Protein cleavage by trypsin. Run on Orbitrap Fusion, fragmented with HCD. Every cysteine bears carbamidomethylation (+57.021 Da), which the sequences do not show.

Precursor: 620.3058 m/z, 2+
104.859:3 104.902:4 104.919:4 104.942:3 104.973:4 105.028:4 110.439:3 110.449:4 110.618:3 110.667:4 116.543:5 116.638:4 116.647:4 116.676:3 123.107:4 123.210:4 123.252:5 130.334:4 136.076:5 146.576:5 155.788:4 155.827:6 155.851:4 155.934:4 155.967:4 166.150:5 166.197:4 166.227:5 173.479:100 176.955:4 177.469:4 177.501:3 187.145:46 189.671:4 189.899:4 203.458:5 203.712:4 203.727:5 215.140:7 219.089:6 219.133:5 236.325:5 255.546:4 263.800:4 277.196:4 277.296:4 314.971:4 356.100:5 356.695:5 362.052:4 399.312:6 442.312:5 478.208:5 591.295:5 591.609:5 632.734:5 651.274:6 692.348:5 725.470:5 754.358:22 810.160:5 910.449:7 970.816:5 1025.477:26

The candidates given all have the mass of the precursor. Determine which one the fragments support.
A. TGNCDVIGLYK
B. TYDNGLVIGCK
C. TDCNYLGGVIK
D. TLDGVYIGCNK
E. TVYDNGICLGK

D
Matched b and y ion counts: 0 for A, 0 for B, 0 for C, 6 for D and 0 for E.

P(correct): 99%
Annotation: {"187.15": "a2", "1025.48": "y9", "754.36": "y6", "215.14": "b2", "910.45": "y8", "136.08": "immonium Y", "591.30": "y5", "478.21": "y4"}